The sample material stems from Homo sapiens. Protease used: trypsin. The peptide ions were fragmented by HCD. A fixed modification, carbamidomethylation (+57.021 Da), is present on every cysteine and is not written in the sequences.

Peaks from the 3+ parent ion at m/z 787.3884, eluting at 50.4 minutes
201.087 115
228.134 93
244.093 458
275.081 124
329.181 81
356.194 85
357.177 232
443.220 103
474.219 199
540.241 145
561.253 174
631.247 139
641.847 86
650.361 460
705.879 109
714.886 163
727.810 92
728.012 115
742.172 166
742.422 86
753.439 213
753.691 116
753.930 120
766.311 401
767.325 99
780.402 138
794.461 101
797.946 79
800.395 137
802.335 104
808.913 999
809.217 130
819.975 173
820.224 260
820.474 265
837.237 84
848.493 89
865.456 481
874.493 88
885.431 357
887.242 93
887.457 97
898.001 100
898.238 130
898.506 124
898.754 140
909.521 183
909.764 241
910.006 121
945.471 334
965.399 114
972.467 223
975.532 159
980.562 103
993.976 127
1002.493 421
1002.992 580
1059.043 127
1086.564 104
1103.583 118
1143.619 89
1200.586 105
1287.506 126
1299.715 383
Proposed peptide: (carb)-AELNCLGMEPVQTANSRNGKK, secure, 99%
Modified residues: carbamylation on the N-terminus; Formula: C95H162N32O34S2; Mass error: +2.6 ppm; Matched intensity: 51%; Cleavages seen: 11 of 20; Taxon: Homo sapiens; Measured neutral mass: 2359.143 Da
Peak assignments:
808.913,y15++
1002.992,y18++ isotope
865.456,y16++
650.361,y12++
244.093,b2
1002.493,y18++
1299.715,y12
945.471,y17++
357.177,b3
714.886,y13++
975.532,y9
631.247,b5
780.402,y14++
800.395,y15-NH3++
1059.043,y19++
993.976,y18-NH3++
275.081,internal NC
1103.583,y10
705.879,y13-H2O++
1086.564,y10-NH3
228.134,internal LN
874.493,y8
641.847,y12-NH3++
329.181,a3